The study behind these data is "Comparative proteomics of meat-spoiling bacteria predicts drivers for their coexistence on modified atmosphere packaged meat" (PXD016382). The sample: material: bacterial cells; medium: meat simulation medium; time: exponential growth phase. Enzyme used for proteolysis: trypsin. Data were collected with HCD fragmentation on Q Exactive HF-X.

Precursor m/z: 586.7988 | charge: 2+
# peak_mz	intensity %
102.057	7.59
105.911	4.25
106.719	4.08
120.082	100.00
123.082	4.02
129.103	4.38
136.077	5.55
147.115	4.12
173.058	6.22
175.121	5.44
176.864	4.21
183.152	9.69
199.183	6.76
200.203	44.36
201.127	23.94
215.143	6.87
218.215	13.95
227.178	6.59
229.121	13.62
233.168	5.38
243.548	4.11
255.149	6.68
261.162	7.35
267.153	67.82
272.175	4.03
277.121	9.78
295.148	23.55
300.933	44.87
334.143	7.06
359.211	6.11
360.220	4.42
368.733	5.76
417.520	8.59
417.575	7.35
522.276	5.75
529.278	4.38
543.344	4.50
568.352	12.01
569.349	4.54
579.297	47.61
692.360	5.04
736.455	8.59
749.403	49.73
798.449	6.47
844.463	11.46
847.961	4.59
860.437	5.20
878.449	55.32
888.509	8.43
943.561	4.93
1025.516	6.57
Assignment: FFEGLGYSPR, almost certain, 99%
Mods: none
Precursor error: +14.3 ppm
Cleavages seen: 8 of 9
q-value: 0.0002
Stretches of unproven order: G4-L5
Annotation: 120.08 Imm-F, 267.15 a2, 878.45 y8, 749.40 y7, 579.30 y5, 295.15 b2, 277.12 FE internal, 102.06 Imm-E, 334.14 FEG internal, 255.15 y2-NH3, 1025.52 y9, 359.21 y3, 522.28 y4, 136.08 Imm-Y, 175.12 y1, 860.44 y8-H2O, 272.18 y2